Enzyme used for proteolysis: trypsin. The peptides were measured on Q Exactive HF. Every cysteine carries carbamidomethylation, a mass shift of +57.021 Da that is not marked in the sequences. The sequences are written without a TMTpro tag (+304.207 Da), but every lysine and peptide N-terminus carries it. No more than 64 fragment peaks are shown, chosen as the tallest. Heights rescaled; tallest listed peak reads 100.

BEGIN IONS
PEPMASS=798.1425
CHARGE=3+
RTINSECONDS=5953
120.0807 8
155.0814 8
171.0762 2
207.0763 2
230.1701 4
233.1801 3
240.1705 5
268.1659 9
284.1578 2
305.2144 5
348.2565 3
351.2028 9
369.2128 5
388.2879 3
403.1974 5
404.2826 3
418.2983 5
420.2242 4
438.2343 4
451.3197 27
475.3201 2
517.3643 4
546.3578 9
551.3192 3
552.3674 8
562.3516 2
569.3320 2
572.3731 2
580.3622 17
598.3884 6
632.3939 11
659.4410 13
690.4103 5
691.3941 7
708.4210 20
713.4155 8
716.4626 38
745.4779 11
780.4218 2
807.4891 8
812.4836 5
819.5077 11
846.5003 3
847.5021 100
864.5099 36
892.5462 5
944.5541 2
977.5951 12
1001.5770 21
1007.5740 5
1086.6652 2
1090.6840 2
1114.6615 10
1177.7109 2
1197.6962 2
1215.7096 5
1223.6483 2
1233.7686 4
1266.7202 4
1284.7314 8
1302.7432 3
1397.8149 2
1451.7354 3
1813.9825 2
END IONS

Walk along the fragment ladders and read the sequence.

The neutral mass of the precursor (m/z 798.1425, 3+) is 2391.406 Da.

The y ions, taken from the C-terminus, build up from water plus a proton (19.018):
y1 451.3197: +432.3019 = K(+304.21)
y2 580.3622: +129.0425 = E
y3 708.4210: +128.0588 = Q
y4 807.4891: +99.0681 = V
y5 864.5099: +57.0208 = G
y6 977.5951: +113.0852 = L/I
y7 1090.6840: +113.0889 = L/I
y8 1177.7109: +87.0269 = S
Gap between the last y ion and the whole peptide (MH+): 1214.70 = residues left unassigned

b ladder from the N-terminus, baseline proton = 1.007:
b1 418.2983: +417.2910 = L/I with the terminal +304.21
b2 475.3201: +57.0218 = G
b3 546.3578: +71.0377 = A
b4 659.4410: +113.0832 = L/I
b5 716.4626: +57.0216 = G
b6 847.5021: +131.0395 = M
b7 944.5541: +97.0520 = P
b8 1001.5770: +57.0229 = G
b9 1114.6615: +113.0845 = L/I
b10 1215.7096: +101.0481 = T
b11 1302.7432: +87.0336 = S

The matched peptide is LGAIGMPGLTSLIGVQEK, calculated mass 2391.406 Da. The steps do not tell L from I, so the letters chosen there are not shown by the ladders.

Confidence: high, 99%
Peak annotations: 451.3197 y1, 580.3622 y2, 708.4210 y3, 807.4891 y4, 864.5099 y5, 977.5951 y6, 1090.6840 y7, 1177.7109 y8, 418.2983 b1, 475.3201 b2, 546.3578 b3, 659.4410 b4, 716.4626 b5, 847.5021 b6, 944.5541 b7, 1001.5770 b8, 1114.6615 b9, 1215.7096 b10, 1302.7432 b11, 562.3516 y2-18, 690.4103 y3-18, 691.3941 y3-17, 846.5003 y5-18, 1197.6962 b10-18, 1284.7314 b11-18, 1397.8149 b12-18, 819.5077 a6, 1086.6652 a9, 155.0814 internal PG, 268.1659 internal PGL, 369.2128 internal PGLT, 569.3320 internal PGLTSL, 305.2144 whole tag